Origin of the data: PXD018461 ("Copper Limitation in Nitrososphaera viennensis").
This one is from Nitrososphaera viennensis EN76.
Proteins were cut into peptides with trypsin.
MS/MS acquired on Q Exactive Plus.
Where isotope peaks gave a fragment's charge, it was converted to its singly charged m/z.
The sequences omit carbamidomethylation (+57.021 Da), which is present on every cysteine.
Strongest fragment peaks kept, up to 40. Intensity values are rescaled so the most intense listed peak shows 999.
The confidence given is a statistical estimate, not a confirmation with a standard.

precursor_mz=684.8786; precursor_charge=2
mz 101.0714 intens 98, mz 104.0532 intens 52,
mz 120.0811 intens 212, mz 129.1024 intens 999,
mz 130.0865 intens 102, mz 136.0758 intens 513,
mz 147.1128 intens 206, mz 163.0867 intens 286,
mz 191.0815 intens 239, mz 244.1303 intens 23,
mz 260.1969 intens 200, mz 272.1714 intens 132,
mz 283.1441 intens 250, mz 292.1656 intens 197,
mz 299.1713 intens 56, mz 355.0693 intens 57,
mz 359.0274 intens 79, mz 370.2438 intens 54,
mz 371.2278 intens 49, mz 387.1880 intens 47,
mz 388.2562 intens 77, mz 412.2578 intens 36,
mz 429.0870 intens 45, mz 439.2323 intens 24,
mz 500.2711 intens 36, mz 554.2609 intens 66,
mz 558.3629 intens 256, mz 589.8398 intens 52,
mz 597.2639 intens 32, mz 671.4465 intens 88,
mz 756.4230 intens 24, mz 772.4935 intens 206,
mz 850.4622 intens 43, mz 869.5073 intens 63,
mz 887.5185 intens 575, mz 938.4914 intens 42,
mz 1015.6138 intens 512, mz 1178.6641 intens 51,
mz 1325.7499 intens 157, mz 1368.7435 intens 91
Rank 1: [+43.0058]-FYKDTLGLQLK [probable]
Modified residues: carbamylation on the N-terminus
Formula: C64H101N15O18
Calculated monoisotopic mass: 1367.7449 Da
Precursor mass error: -1.6 ppm
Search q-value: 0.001
Species: Nitrososphaera viennensis
Residues the ladder does not order: G7-L8
Fragment matches:
101.0714 imm Q
120.0811 imm F
129.1024 y1-H2O
130.0865 y1-NH3
136.0758 imm Y
147.1128 y1
163.0867 a1
191.0815 b1
244.1303 int(KD)
260.1969 y2
292.1656 int(YK)
299.1713 int(GLQ)
370.2438 y3-H2O
371.2278 y3-NH3
387.1880 int(DTLG)
388.2562 y3
412.2578 int(LGLQ)
558.3629 y5
589.8398 y10++
597.2639 b4
671.4465 y6
772.4935 y7
869.5073 y8-H2O
887.5185 y8
1015.6138 y9
1368.7435 precursor